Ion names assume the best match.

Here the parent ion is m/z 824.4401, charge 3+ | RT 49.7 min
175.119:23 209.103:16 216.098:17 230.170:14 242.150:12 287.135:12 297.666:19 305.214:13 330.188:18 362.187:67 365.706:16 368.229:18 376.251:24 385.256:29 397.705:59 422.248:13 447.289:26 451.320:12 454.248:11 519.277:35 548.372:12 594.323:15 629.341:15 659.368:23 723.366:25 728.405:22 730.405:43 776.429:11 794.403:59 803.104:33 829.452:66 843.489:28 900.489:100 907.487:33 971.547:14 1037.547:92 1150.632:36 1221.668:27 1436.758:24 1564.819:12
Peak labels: {"175.119": "y1 +R", "385.256": "y3 +PL", "728.405": "y6 +SQQ", "829.452": "y7 +T", "900.489": "y8 +A", "1037.547": "y9 +H", "519.277": "y9^2", "1150.632": "y10 +L", "1221.668": "y11 +A", "1436.758": "y13 +SQ", "1564.819": "y14 +Q", "376.251": "b1 +(tmtpro)-A", "447.289": "b2 +A", "594.323": "b3 +M(ox)", "723.366": "b4 +E", "794.403": "b5 +A", "907.487": "b6 +L", "368.229": "y3-17", "659.368": "b4-64", "730.405": "b5-64", "843.489": "b6-64", "971.547": "b7-64", "803.104": "precursor-64^3", "209.103": "int. HA", "216.098": "int. QS", "242.150": "int. LQ", "287.135": "int. SQA", "305.214": "whole tag"}
Top hit: (tmtpro)-AAM(ox)EALQSQALHATSQQPLR
ID confidence: 99%
Molecular formula: C98[13C]7H176N30[15N]2O34S | Error: +2.5 ppm | Explained intensity: 77% | Precursor neutral mass: 2470.298 Da

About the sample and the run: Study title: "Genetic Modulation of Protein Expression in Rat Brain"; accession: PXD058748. Organism(s): Rattus norvegicus. Recorded for this sample: material: whole brain. Protein digestion was performed with trypsin. Instrument used: Orbitrap Fusion. Fragmentation used: HCD.